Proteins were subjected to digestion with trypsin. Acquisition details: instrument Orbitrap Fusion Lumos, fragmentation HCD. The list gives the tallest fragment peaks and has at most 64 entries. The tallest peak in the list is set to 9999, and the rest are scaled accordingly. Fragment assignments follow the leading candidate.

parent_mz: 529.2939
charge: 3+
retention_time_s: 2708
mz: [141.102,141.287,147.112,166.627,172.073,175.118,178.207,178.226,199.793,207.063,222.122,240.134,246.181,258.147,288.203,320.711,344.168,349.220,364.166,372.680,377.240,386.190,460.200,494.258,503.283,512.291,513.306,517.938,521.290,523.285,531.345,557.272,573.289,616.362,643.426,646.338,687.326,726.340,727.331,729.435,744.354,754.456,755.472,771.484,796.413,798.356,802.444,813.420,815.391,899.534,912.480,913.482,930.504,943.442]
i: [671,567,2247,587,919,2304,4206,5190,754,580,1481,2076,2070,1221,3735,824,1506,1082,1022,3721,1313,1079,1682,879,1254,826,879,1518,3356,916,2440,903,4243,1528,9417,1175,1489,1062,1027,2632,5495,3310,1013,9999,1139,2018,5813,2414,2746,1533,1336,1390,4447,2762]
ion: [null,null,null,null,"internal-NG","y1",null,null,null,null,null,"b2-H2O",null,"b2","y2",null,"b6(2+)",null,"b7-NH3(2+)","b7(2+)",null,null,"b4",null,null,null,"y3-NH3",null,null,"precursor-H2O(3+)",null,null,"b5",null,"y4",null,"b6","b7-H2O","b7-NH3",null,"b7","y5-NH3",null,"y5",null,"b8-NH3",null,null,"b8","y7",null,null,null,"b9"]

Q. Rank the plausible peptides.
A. KESDLNGAQIK[GG]LR (firm, 99%)

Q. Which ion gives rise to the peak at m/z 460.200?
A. The m/z 460.200 peak is b4, meaning the first 4 residues (KESD), charge 1+.

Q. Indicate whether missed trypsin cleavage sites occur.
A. Count: 1. Location: after K1.